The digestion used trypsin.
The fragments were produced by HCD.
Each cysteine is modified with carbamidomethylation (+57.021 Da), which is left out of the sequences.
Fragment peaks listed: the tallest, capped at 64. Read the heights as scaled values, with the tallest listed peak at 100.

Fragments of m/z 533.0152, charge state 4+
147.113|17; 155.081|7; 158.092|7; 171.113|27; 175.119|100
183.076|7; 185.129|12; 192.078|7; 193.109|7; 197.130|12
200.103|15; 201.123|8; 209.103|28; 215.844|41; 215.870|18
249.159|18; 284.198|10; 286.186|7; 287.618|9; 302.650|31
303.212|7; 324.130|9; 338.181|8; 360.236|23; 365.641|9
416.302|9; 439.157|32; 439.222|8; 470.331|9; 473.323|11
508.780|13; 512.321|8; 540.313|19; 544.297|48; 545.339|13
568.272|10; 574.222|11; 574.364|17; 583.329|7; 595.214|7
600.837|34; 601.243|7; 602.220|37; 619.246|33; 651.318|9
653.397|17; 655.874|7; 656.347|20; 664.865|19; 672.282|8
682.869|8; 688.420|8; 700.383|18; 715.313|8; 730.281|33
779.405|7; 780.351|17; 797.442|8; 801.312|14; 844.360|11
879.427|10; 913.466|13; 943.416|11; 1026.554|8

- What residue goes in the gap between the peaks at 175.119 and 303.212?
  A gap of 128.093 fits lysine (K), residue mass 128.095.

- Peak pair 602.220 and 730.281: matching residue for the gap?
  Difference 128.061, in line with glutamine (Q) (residue mass 128.059).

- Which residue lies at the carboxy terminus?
  It is arginine (R).

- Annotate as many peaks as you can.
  {"y1+": 175.12, "y2+": 303.21, "y3+": 416.30, "y4+": 545.34, "y8++": 508.78, "y9++": 544.30, "y10++": 600.84, "y11++": 664.87, "y12++": 700.38, "b2+": 209.10, "b3+": 324.13, "b4+": 439.16, "b5+": 602.22, "b6+": 730.28, "b6++": 365.64, "b7+": 801.31, "y1-NH3+": 158.09, "y2-NH3+": 286.19, "y11-NH3++": 656.35, "a5+": 574.22, "internal LA": 185.13, "internal QA": 200.10}

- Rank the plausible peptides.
  AHDDYQAQLAAERDEIKR
Confidence in the match: 99%

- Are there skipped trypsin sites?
  Count: 2. Location: after R13 and K17.

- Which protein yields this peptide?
  Lamin (EmuJ_000973400, A0A068YFE8), residues 380 to 397.